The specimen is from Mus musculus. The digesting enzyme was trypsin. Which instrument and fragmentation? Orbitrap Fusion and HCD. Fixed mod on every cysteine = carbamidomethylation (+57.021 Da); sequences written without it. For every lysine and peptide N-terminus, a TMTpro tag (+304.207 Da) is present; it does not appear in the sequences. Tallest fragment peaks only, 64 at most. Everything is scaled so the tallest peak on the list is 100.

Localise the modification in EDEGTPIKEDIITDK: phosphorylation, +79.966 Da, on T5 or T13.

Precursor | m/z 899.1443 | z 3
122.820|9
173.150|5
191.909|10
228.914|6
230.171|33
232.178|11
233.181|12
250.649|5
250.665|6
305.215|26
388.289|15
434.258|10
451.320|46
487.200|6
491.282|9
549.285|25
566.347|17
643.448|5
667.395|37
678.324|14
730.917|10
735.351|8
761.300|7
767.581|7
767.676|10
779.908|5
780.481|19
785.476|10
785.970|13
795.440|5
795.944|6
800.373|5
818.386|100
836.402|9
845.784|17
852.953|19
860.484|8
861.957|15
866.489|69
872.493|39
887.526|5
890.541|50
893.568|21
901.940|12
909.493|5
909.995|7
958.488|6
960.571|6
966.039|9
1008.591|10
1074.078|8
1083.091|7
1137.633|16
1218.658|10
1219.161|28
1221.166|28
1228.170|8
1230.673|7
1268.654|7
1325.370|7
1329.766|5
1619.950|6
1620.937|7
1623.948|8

The modified residue is T5: EDEGT(ph)PIKEDIITDK. Judged by y3 at 667.395, y10++ at 890.541 and y5 at 893.568, the fit is to T5 and not to T13.

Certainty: 99%
Assigned peaks: {"tag ion": 305.215, "b1": 434.258, "y1": 451.320, "b2": 549.285, "y2": 566.347, "PIK internal": 643.448, "y3": 667.395, "b3": 678.324, "b8-H3PO4++": 730.917, "b4": 735.351, "b8++": 779.908, "y4": 780.481, "y8++": 785.476, "b9-H3PO4++": 795.440, "b9-H3PO4++ isotope": 795.944, "b5-H3PO4": 818.386, "b10-H3PO4++": 852.953, "p-H3PO4+++": 866.489, "y10++": 890.541, "y5": 893.568, "b10++": 901.940, "b11-H3PO4++": 909.493, "b11-H3PO4++ isotope": 909.995, "b11++": 958.488, "y12-H3PO4++": 960.571, "b12-H3PO4++": 966.039, "y6": 1008.591, "y13++": 1074.078, "y7": 1137.633}